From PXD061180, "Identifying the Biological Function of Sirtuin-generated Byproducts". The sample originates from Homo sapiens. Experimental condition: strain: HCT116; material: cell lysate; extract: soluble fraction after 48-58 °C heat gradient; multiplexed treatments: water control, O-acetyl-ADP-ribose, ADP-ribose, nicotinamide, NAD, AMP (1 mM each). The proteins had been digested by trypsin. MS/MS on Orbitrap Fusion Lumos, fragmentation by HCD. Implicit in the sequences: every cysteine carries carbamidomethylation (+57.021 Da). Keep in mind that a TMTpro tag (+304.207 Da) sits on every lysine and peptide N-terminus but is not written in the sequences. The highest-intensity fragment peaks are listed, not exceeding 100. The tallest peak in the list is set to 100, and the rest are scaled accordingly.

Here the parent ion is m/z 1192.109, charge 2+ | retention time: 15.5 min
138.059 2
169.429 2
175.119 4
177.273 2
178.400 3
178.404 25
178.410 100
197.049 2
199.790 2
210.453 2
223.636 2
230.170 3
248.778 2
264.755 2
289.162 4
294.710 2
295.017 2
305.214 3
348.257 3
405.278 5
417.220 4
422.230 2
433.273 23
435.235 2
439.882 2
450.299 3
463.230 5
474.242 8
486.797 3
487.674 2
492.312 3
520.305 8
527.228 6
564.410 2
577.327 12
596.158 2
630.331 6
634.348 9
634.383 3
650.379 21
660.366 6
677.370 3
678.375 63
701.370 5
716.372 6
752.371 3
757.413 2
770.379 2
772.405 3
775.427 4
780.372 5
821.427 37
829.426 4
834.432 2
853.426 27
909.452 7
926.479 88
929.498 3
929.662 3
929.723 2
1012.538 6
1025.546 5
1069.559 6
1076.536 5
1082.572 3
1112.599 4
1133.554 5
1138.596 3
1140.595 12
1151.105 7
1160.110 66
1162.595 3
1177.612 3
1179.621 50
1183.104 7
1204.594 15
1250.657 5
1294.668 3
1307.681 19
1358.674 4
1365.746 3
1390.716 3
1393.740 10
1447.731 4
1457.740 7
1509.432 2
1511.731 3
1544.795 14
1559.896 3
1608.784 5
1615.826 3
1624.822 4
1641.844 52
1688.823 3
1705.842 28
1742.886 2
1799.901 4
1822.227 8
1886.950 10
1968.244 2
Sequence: QSGTPPGM[Oxidation]GAPGVPGAAGVGGAGGR (prob. 0.99)
Mods: oxidation on M8
Molecular formula: C93[13C]7H164N30[15N]2O33S
Share of listed intensity explained: 73%
Cleavages seen: 21 of 24
From protein: RAB11-binding protein RELCH (RELCH, Q9P260)
Ion assignments:
y1+: 175.119
y3+: 289.162
y5+: 417.220
y6+: 474.242
y8+: 630.331
y9+: 701.370
y10+: 772.405
y11+: 829.426
y12+: 926.479
y13+: 1025.546
y14+: 1082.572
y15+: 1179.621
y16+: 1250.657
y17+: 1307.681
y19+: 1511.731
y20+: 1608.784
y21+: 1705.842
y21++: 853.426
b1+: 433.273
b2+: 520.305
b3+: 577.327
b4+: 678.375
b5+: 775.427
b7+: 929.498
b8+: 1076.536
b9+: 1133.554
b10+: 1204.594
b12+: 1358.674
b13+: 1457.740
y12-NH3+: 909.452
y15-NH3+: 1162.595
y18-CH4SO+: 1390.716
y19-CH4SO+: 1447.731
y20-CH4SO+: 1544.795
y21-CH4SO+: 1641.844
y21-NH3+: 1688.823
y21-CH4SO++: 821.427
y22-CH4SO+: 1742.886
y24-CH4SO+: 1886.950
b4-H2O+: 660.366
b5-H2O+: 757.413
b8-CH4SO+: 1012.538
b9-CH4SO+: 1069.559
b10-CH4SO+: 1140.595
b12-CH4SO+: 1294.668
b13-CH4SO+: 1393.740
a1+: 405.278
a2+: 492.312
a4+: 650.379
parent-CH4SO++: 1160.110
parent-H2O++: 1183.104
int(PPGM[Oxidation]GA): 527.228
whole tag: 305.214